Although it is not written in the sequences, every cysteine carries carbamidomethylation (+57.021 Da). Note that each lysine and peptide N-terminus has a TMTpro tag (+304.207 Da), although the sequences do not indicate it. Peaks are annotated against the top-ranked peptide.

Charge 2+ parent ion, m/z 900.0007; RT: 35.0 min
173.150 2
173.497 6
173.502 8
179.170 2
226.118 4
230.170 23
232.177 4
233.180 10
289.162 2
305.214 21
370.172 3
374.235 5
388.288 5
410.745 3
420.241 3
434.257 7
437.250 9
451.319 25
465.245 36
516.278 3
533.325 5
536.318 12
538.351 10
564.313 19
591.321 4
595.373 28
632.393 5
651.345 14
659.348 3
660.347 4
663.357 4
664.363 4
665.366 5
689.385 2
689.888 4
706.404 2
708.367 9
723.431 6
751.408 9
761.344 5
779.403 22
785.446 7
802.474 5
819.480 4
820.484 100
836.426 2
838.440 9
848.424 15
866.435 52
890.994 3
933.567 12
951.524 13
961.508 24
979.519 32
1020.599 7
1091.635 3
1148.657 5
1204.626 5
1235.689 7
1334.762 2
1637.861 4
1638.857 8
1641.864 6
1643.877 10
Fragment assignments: y1 451.319, y2 538.351, y3 595.373, y4 723.431, y5 820.484, y6 933.567, y7 1020.599, y8 1091.635, y9 1148.657, y10 1235.689, y11 1334.762, b1 465.245, b2 564.313, b3 651.345, b4 708.367, b5 779.403, b6 866.435, b7 979.519, b9 1204.626, y4-NH3 706.404, y5-H2O 802.474, b6-H2O 848.424, b7-H2O 961.508, a1 437.250, a2 536.318, a5 751.408, a6 838.440, a7 951.524, prec-H2O 2+ 890.994, int. PQ 226.118, int. PQGS 370.172, tag ion 305.214
Candidate sequences: {"CVSGASLPQGSK": "99%"}
Modified residues: only the fixed ones | Calculated monoisotopic mass: 1797.9904 Da | Precursor mass error: -2.0 ppm | Protein: non-specific serine/threonine protein kinase (Mark4, A0A0G2JTD8) | Residues: 640-651 | Species: Rattus norvegicus | Measured neutral mass: 1797.987 Da | Residues the ladder does not order: none

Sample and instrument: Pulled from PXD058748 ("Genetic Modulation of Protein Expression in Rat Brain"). Species of origin: Rattus norvegicus. Sample details: material: whole brain. For digestion, trypsin was used. The fragmentation method was HCD, and the measurements were made on Orbitrap Fusion.